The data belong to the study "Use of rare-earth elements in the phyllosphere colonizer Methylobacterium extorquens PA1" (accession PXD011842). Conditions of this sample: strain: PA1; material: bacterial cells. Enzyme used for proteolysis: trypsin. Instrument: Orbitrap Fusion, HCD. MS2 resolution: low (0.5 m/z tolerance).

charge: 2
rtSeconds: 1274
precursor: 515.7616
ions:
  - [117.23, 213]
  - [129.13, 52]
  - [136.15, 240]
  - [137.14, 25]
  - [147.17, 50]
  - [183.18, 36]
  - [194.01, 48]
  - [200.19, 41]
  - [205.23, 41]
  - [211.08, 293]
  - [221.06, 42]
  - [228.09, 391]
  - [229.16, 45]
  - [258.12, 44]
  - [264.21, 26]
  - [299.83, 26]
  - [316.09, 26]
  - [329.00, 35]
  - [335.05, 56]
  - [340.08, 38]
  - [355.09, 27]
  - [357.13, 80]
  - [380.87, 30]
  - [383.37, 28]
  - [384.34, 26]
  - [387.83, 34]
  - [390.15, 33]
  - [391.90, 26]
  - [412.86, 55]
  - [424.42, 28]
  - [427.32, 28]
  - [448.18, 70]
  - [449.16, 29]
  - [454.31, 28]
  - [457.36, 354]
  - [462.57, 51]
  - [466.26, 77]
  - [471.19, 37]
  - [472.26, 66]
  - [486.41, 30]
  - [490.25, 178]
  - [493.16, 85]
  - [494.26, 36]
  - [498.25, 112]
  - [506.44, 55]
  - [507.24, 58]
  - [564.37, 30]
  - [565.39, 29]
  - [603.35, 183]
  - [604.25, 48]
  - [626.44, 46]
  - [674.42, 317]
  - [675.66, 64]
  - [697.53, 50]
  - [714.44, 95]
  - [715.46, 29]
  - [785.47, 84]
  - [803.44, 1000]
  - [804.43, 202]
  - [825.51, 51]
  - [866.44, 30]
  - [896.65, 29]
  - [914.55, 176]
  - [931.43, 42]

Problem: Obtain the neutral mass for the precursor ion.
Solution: Mass (neutral) 1029.509 Da, computed as (m/z − 1.00728) × 2.

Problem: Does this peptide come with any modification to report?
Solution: No, there is none to report.

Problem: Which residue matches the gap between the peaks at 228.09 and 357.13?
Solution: Gap: 129.04 | Match: glutamate (E) | Residue mass: 129.04

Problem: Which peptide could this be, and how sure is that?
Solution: VQEALREDA
Assignment confidence: very strong

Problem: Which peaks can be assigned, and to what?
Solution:
| m/z | ion |
|---|---|
| 205.23 | y2 |
| 490.25 | y4 |
| 603.35 | y5 |
| 674.42 | y6 |
| 803.44 | y7 |
| 931.43 | y8 |
| 466.26 | y8^2 |
| 228.09 | b2 |
| 357.13 | b3 |
| 697.53 | b6 |
| 472.26 | y4-H2O |
| 785.47 | y7-H2O |
| 457.36 | y8-H2O^2 |
| 211.08 | b2-NH3 |
| 340.08 | b3-NH3 |
| 200.19 | a2 |
| 604.25 | y5 M+1 |
| 804.43 | y7 M+1 |